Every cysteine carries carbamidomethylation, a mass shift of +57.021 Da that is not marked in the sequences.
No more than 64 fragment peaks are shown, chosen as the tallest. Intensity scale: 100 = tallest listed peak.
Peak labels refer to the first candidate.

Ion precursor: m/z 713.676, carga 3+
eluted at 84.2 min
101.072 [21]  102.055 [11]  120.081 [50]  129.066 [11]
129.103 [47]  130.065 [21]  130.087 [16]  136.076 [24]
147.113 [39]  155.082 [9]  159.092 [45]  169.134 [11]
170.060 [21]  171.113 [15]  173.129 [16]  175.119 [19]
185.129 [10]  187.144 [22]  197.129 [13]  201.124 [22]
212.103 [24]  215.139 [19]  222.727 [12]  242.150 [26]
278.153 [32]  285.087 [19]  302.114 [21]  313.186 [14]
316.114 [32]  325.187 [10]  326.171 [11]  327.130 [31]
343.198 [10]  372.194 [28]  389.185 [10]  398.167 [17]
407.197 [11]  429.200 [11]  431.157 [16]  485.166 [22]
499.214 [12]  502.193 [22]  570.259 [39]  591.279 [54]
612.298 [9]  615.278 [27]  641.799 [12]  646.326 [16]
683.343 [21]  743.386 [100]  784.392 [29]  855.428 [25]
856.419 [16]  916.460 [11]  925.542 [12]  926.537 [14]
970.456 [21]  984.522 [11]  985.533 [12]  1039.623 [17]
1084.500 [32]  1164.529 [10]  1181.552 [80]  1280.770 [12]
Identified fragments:
y1	147.11
y2	278.15
y3	407.20
y4	570.26
y5	683.34
y6	784.39
y7	855.43
y8	970.46
y9	1084.50
y10	1181.55
y10++	591.28
y11++	641.80
b2	302.11
b3	431.16
b4	502.19
b5	615.28
b7	856.42
y1-H2O	129.10
y1-NH3	130.09
y3-H2O	389.19
y10-NH3	1164.53
int. AL	185.13
int. LT-CO	187.14
int. LT-H2O	197.13
int. PN	212.10
int. LT	215.14
int. LQ	242.15
int. ALQ	313.19
int. DEA	316.11
int. QLT-H2O	325.19
int. PND	327.13
int. QLT	343.20
int. PNDA	398.17
int. DEAL	429.20
int. PNDAT	499.21
int. PNDATL	612.30
imm. Q	101.07
imm. E	102.06
imm. Y	136.08
imm. W	159.09
Sequence: WDEALQLTPNDATLYEMK selected as M+1
Conf.: 90%
Mods: none; Elemental formula: C95H144N22O32S; Calculated monoisotopic mass: 2137.0038 Da; Explained intensity: 66%; From protein: Tetratricopeptide repeat protein 33 (TTC33, Q6PID6); Measured neutral mass: 2138.006 Da (M+1 peak); Order not fixed by the main ion series: W1-D2, Q6-L7

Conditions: Material from Homo sapiens was analysed. Sample conditions: material: bladder tissue; method: LC-MS/MS, Q Exactive HF. Peptides were produced with trypsin as the protease. For these spectra the fragmentation method was HCD.